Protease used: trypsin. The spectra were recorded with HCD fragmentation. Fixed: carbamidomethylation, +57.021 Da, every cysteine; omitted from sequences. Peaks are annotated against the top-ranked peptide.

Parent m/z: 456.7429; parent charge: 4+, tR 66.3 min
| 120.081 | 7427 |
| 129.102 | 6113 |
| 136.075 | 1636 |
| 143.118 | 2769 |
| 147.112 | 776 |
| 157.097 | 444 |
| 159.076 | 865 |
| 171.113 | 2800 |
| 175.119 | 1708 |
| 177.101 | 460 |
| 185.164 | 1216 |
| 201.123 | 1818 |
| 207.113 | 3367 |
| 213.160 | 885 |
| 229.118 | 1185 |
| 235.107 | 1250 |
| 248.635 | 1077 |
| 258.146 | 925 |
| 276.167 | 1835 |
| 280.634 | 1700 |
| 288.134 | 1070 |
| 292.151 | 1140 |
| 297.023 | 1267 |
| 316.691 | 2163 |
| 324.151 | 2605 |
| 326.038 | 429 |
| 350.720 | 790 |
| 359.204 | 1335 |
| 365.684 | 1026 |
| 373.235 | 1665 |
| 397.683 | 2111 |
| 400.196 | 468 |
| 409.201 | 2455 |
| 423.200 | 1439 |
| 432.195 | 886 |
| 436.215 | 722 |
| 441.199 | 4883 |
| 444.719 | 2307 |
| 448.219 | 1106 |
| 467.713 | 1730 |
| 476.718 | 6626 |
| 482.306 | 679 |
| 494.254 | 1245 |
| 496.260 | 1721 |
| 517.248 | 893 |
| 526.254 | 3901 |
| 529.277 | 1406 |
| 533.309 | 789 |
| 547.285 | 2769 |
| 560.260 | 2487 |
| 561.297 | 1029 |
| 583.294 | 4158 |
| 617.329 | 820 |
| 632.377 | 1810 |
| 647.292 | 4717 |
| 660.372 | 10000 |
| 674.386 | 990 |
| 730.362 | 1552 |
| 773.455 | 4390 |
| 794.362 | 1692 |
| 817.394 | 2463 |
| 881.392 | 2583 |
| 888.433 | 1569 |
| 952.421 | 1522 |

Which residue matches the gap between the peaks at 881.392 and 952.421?
Subtraction gives 71.029, which matches the residue mass of alanine (A) (71.037).

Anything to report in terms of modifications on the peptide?
Yes, report oxidation on M14.

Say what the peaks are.
| m/z | ion |
|---|---|
| 660.372 | b6+ |
| 120.081 | immonium F |
| 476.718 | y8++ |
| 129.102 | a2+ |
| 441.199 | y7++ |
| 647.292 | y5+ |
| 773.455 | b7+ |
| 583.294 | y5-CH4SO+ |
| 526.254 | y9++ |
| 207.113 | int SF-CO |
| 171.113 | int VA |
| 143.118 | int VA-CO |
| 547.285 | b5+ |
| 324.151 | y5++ |
| 881.392 | y7+ |
| 560.260 | y4+ |
| 817.394 | y7-CH4SO+ |
| 409.201 | y7-CH4SO++ |
| 444.719 | y8-CH4SO++ |
| 397.683 | y6++ |
| 276.167 | y2+ |
| 201.123 | int DI-CO |
| 632.377 | a6+ |
| 467.713 | y8-H2O++ |
| 496.260 | y4-CH4SO+ |
| 175.119 | y1+ |
| 280.634 | y4++ |
| 794.362 | y6+ |
| 888.433 | y8-CH4SO+ |
| 730.362 | y6-CH4SO+ |
| 952.421 | y8+ |
| 423.200 | y3+ |
| 529.277 | b5-H2O+ |
| 359.204 | y3-CH4SO+ |
| 235.107 | int SF |
| 494.254 | y9-CH4SO++ |
| 185.164 | int IV-CO |
| 229.118 | int DI |
| 292.151 | y5-CH4SO++ |
| 448.219 | int GFKD |
| 248.635 | y4-CH4SO++ |
| 365.684 | y6-CH4SO++ |
| 258.146 | int VAS |
| 517.248 | y9-H2O++ |
| 432.195 | y7-H2O++ |
| 213.160 | int IV |
| 159.076 | int AS |
| 157.097 | b2+ |

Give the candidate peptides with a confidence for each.
VGFKDIIVASFSHM(ox)TR (prob. 0.99)

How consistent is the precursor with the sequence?
Calculated m/z 456.7423 implies an error of +1.4 ppm.

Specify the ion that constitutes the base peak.
Assignment for m/z 660.372: b6+, i.e. the first 6 residues (VGFKDI), charge 1+.

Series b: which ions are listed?
b2, b5, b6 and b7.